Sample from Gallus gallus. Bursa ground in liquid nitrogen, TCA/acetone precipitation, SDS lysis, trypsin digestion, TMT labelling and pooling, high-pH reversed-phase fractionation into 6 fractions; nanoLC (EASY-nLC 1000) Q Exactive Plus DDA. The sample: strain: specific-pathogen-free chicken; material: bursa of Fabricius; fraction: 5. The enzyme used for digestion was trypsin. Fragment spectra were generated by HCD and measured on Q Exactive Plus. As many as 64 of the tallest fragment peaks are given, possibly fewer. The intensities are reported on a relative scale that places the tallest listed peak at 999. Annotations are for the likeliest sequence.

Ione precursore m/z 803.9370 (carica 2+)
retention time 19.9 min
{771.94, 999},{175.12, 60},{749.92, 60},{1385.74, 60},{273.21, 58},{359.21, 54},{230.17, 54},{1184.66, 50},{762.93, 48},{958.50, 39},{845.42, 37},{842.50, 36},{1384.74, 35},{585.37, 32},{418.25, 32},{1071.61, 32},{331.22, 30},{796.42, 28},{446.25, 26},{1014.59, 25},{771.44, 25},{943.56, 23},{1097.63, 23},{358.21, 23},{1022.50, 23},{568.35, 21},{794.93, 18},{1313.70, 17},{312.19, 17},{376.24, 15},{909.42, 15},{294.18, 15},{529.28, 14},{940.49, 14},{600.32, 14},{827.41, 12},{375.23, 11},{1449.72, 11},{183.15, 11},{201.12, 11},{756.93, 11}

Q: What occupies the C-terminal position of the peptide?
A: Residue: arginine (R).

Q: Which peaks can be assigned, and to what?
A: 175.12 y1+ | 230.17 cleaved tag | 294.18 int(PIT-H2O) | 312.19 int(PIT) | 331.22 a1+ | 358.21 y3-NH3+ | 359.21 b1+ | 375.23 y3+ | 418.25 a2+ | 446.25 b2+ | 529.28 b3-CH4SO+ | 568.35 y5-NH3+ | 585.37 y5+ | 600.32 b4-CH4SO+ | 771.94 prec-CH4SO++ | 794.93 prec-H2O++ | 842.50 y8+ | 845.42 b7-CH4SO+ | 909.42 b7+ | 943.56 y9+ | 958.50 b8-CH4SO+ | 1014.59 y10+ | 1022.50 b8+ | 1097.63 y11-CH4SO+ | 1184.66 y12-CH4SO+

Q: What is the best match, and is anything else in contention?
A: (+229.16)-ESM(+15.99)ATGSIPITVR
ID confidence: 0.99

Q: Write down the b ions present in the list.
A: b1, b2, b7 and b8.

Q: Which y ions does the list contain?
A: y1, y3, y5, y8, y9 and y10.